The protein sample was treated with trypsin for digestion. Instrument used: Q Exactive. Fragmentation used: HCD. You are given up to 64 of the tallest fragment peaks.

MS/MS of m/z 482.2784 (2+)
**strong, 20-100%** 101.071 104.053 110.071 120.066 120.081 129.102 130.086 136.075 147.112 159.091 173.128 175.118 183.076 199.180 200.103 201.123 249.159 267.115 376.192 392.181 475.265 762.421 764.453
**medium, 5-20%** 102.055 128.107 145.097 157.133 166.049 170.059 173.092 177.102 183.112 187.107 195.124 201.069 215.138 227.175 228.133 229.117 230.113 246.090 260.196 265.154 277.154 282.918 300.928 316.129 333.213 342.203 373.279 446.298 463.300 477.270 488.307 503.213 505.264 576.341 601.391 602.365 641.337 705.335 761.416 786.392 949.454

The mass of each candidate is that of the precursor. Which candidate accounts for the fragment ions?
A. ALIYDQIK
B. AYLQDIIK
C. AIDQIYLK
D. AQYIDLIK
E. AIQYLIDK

The answer is D. b and y ions matched: 2 for A, 4 for B, 2 for C, 7 for D and 2 for E.

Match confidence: high, 99%
Ion assignments: 101.071 imm(Q), 129.102 y1-H2O, 130.086 y1-NH3, 136.075 imm(Y), 147.112 y1, 183.076 b2-NH3, 200.103 b2, 260.196 y2, 373.279 y3, 488.307 y4, 601.391 y5, 764.453 y6